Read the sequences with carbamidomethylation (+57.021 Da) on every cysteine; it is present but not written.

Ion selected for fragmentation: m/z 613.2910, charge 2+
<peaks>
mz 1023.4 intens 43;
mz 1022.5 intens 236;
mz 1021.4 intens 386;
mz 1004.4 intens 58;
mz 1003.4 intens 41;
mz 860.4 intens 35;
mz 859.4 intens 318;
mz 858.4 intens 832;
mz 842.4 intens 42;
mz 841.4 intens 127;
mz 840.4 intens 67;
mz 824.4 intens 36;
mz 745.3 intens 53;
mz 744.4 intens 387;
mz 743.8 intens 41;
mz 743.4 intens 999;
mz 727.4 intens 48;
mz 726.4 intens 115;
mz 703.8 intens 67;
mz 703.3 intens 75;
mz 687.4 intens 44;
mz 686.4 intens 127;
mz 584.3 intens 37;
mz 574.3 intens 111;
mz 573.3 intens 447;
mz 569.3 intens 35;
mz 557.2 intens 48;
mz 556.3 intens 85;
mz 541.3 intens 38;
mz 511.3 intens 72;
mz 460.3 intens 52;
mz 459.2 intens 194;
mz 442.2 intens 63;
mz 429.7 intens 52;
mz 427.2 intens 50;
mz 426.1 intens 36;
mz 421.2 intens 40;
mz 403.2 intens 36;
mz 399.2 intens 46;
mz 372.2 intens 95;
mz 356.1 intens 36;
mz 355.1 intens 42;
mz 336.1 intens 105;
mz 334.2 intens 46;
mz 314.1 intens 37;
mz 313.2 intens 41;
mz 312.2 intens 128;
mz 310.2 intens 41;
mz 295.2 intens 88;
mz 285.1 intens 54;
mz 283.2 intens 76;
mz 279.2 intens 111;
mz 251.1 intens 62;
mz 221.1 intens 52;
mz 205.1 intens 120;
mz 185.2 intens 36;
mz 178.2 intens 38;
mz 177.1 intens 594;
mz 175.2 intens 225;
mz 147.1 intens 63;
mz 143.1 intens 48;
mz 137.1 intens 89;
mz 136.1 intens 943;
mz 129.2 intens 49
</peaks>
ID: GFYDGLNFHR - 99%
Modified residues: none
Elemental formula: C57H76N16O15
Calculated monoisotopic mass: 1224.5676 Da
Mass error: -0.1 ppm
Share of listed intensity explained: 76%
Cleavages seen: 8 of 9
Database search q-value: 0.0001
Protein match: Peptidyl-prolyl cis-trans isomerase (Tery_0301, Q119P4)
Position in protein: 36-45
Annotation:
136.1: imm. Y
175.2: y1
177.1: a2
205.1: b2
295.2: y2-NH3
312.2: y2
372.2: y6++
429.7: y7++
442.2: y3-NH3
459.2: y3
460.3: y3 isotope
511.3: y8++
556.3: y4-NH3
573.3: y4
574.3: y4 isotope
686.4: y5
687.4: y5 isotope
726.4: y6-NH3
727.4: y6-NH3 isotope
743.4: y6
840.4: y7-H2O
841.4: y7-NH3
842.4: y7-NH3 isotope
858.4: y7
859.4: y7 isotope
1003.4: y8-H2O
1004.4: y8-NH3
1021.4: y8
1022.5: y8 isotope

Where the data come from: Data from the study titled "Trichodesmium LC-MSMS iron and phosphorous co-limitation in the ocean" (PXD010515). Sample source (organism): Trichodesmium erythraeum IMS101. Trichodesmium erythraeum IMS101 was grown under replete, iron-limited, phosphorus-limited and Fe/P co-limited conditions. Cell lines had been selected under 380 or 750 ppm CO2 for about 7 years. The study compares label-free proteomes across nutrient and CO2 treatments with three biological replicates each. Recorded for this sample: strain: IMS101. Proteins were proteolysed with trypsin. Acquired on Orbitrap Fusion. Fragments were measured at unit resolution, so match them within 0.5 m/z.